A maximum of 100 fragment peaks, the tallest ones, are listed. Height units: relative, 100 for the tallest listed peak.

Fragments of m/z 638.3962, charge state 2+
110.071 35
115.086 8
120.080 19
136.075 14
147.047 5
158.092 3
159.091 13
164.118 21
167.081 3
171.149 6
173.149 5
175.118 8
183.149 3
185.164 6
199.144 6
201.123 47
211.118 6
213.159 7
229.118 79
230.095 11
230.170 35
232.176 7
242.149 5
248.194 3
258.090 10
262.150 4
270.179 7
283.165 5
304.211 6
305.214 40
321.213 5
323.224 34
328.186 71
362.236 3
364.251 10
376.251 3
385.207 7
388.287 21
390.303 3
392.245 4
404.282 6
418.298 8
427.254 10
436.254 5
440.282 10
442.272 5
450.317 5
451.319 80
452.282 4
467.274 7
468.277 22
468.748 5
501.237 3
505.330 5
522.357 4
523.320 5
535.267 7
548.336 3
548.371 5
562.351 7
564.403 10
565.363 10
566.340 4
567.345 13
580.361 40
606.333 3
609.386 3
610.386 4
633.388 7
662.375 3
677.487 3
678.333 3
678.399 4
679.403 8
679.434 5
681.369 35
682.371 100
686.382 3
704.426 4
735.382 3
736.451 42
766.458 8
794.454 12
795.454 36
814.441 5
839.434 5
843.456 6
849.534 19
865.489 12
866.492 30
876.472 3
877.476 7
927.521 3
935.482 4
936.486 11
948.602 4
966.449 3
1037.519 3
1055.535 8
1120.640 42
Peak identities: y(1) +K(tmtpro) 451.319 | y(2) +E 580.361 | y(3) +V 679.434 | y(4) +G 736.451 | y(5) +L 849.534 | y(6) +V 948.602 | b(2) +DI 229.118 | b(3) +V 328.186 | b(4) +V 427.254 | y(2)-H2O 562.351 | a(2) 201.123 | int VLG 270.179 | whole tag 305.214
Rank 1: DIVVLGVEK(tmtpro)
Probability correct: 99%
Could also be: n/a
Modified residues: a TMTpro tag on K9
Chemical formula: C52[13C]7H103N11[15N]2O17
Calculated monoisotopic mass: 1274.7770 Da
Intensity explained: 34%
Bond coverage: 7 of 8
Protein match: Proteasome subunit alpha type-7 (Psma7, Q9Z2U0)
Organism: Mus musculus
Neutral mass: 1274.778 Da

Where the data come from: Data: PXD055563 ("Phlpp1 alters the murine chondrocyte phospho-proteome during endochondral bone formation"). The analysed material came from Mus musculus. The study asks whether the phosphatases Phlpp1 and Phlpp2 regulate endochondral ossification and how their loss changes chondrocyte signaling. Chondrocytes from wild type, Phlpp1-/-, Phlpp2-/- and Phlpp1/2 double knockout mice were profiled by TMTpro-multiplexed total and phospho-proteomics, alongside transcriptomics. Recorded for this sample: material: chondrocytes; extract: total protein (unenriched); fraction: 11. Enzyme: trypsin. MS instrument: Orbitrap Fusion Lumos.